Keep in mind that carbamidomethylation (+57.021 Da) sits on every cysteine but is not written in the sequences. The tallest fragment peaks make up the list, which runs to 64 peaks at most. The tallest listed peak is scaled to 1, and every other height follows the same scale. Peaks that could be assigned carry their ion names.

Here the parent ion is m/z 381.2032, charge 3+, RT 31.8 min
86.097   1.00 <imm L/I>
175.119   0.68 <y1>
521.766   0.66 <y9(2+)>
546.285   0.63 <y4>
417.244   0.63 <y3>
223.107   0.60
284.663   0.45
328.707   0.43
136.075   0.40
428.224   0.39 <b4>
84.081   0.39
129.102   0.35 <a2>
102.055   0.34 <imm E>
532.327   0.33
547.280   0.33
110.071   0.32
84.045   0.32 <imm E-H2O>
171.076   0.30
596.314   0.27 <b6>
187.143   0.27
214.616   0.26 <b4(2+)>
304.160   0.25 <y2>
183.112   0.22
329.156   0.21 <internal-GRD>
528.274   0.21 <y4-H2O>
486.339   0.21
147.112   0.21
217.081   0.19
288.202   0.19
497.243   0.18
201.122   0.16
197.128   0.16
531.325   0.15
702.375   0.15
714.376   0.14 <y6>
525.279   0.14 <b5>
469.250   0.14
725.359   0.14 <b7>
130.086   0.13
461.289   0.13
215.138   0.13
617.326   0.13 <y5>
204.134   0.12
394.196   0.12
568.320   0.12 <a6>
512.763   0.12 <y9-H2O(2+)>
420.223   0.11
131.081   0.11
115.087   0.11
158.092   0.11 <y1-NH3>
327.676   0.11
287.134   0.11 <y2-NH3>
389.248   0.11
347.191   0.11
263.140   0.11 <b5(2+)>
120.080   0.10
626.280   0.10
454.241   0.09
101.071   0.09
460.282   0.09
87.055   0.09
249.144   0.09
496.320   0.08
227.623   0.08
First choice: VGRDPAEIER
Confidence in the match: 0.99
Elemental formula: C47H80N16O17
Source protein: Luciferase-like domain-containing protein (RAM_11815, A0A9R0NUG8)
Residues: 201-210
Precursor neutral mass: 1140.588 Da
Specificity: one end was not made by the enzyme

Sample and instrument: Organism: Amycolatopsis mediterranei S699. The proteins were cleaved with trypsin. MS instrument: Q Exactive.